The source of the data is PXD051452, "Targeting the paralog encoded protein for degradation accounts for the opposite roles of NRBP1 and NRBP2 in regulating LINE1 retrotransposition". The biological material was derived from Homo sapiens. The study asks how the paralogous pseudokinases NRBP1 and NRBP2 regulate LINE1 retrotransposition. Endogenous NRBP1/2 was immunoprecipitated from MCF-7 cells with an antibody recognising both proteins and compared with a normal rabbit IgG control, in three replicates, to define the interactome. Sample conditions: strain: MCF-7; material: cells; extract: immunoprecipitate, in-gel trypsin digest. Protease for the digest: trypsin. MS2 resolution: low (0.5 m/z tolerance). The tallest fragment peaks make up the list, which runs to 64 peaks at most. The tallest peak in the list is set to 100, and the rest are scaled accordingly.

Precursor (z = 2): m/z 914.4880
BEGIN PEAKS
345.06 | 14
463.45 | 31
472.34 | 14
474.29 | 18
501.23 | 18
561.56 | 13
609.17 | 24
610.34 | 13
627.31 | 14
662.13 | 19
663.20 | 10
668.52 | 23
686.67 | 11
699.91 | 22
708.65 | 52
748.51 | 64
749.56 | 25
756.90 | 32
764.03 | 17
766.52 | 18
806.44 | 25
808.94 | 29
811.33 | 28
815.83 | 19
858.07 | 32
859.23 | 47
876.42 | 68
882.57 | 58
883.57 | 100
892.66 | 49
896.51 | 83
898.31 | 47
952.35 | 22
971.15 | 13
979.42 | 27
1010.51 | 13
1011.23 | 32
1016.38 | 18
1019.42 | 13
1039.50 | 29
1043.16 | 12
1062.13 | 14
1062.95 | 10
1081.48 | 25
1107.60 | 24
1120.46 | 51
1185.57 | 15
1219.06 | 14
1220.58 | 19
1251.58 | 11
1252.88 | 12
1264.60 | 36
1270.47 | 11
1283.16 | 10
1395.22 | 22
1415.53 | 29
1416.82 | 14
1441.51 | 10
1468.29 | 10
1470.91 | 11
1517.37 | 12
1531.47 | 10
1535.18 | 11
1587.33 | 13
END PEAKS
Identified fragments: 463.45 [y5], 748.51 [y8], 876.42 [y9], 1019.42 [y10], 1120.46 [y11], 1415.53 [y14], 609.17 [b6], 952.35 [b9], 1264.60 [b12], 708.65 [y14++ or b7], 610.34 [b6 isotope], 749.56 [y8 isotope]
ID: VVVDPVVTE(+14.02)QPSTSSAAK (0.90)
Mods: methylation on E9 | Formula: C79H134N20O29 | Calculated monoisotopic mass: 1826.9626 Da | Explained intensity: 27% | Cleavages seen: 8 of 17 | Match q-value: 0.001 | From protein: PH-interacting protein (PHIP, Q8WWQ0) | Residues: 1511-1528 | Protein's organism: Homo sapiens | Neutral mass: 1826.961 Da